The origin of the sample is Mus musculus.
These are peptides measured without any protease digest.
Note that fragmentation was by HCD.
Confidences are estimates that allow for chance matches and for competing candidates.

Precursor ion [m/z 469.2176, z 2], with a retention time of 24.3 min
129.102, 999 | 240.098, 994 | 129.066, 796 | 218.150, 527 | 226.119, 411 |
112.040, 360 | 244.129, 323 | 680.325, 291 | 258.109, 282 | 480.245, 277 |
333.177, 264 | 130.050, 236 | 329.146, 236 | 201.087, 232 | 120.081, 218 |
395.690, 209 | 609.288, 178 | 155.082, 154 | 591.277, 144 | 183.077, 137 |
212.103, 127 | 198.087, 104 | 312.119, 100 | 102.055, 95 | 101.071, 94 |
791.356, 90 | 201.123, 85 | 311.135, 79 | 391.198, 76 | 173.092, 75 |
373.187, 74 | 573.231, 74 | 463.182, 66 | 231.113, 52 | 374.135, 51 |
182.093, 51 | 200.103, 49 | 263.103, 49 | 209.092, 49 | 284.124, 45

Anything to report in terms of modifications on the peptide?
Yes. What should be reported: acetylation on the N-terminus.

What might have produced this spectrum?
[Acetyl]-SQAEFDKA (99%)

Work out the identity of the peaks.
y2 +KA = 218.150 | y3 +D = 333.177 | y4 +F = 480.245 | y5 +E = 609.288 | y6 +A = 680.325 | b1 +[Acetyl]-S = 130.050 | b2 +Q = 258.109 | b3 +A = 329.146 | y2-NH3 = 201.123 | y5-H2O = 591.277 | y7-NH3 = 791.356 | y7-H2O++ = 395.690 | b2-H2O = 240.098 | b3-H2O = 311.135 | b3-NH3 = 312.119 | a1 = 102.055 | internal AE-CO = 173.092 | internal AE-H2O = 183.077 | internal QA = 200.103 | internal AE = 201.087 | internal DK = 244.129 | internal FD = 263.103 | internal FDK = 391.198 | internal AEFD = 463.182 | immonium Q = 101.071 | immonium F = 120.081

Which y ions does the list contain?
y2, y3, y4, y5 and y6.

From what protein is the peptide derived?
Acyl-CoA-binding protein (Dbi, P31786), residues 2 to 9.